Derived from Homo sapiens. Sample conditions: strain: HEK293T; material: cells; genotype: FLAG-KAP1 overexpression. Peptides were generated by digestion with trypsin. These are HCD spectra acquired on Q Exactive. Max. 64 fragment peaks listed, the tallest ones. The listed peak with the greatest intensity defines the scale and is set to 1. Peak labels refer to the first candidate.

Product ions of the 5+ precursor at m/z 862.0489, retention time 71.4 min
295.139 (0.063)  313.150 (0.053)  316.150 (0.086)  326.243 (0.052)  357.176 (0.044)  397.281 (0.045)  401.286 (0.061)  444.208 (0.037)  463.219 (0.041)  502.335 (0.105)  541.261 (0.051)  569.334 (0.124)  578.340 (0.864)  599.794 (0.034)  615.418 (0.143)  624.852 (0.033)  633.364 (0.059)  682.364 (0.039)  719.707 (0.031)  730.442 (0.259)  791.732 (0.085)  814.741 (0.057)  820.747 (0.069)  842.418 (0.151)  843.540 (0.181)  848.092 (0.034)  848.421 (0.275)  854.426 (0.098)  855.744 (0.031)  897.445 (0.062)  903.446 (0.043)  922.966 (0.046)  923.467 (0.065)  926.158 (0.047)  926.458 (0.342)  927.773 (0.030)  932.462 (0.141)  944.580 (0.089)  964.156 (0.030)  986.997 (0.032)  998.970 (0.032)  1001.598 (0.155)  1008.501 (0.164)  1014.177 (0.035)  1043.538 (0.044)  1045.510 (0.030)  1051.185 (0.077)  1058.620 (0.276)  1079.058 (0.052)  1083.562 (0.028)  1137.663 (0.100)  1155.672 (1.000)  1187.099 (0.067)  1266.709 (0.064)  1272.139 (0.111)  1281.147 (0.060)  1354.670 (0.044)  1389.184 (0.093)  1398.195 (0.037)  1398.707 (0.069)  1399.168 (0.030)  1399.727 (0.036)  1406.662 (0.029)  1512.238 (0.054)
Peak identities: [(313.150, "internal PGGT"), (316.150, "internal SLD"), (326.243, "b3"), (357.176, "internal LDQ"), (397.281, "b4"), (401.286, "y3"), (444.208, "internal SLDQ"), (463.219, "internal FSLD"), (502.335, "y4"), (541.261, "internal PGGTLD"), (569.334, "y11-18^2+"), (578.340, "y11^2+"), (615.418, "y5"), (633.364, "y12-18^2+"), (719.707, "b18^3+"), (730.442, "y6"), (791.732, "b20^3+"), (820.747, "b21^3+"), (843.540, "y7"), (854.426, "b22^3+"), (903.446, "b23^3+"), (932.462, "b24^3+"), (944.580, "y8"), (986.997, "b16^2+"), (1001.598, "y9"), (1008.501, "b26^3+"), (1043.538, "b17^2+"), (1051.185, "b27^3+"), (1058.620, "y10"), (1079.058, "b18^2+"), (1083.562, "b9"), (1137.663, "y11-18"), (1155.672, "y11"), (1187.099, "b20^2+"), (1266.709, "y12-17"), (1272.139, "b22-18^2+"), (1281.147, "b22^2+"), (1354.670, "b23^2+"), (1389.184, "b24-18^2+"), (1398.195, "b24^2+"), (1398.707, "b24^2+ iso1"), (1512.238, "b26^2+")]
Match: VLLALFC(cam)HEPC(cam)RPLHQ(deam)LATDSTFSLDQPGGTLDLTLIR
How sure: tentative
Alternatives: VLLALFC(cam)HEPC(cam)R(cit)PLHQLATDSTFSLDQPGGTLDLTLIR, doubtful
Localization is not certain.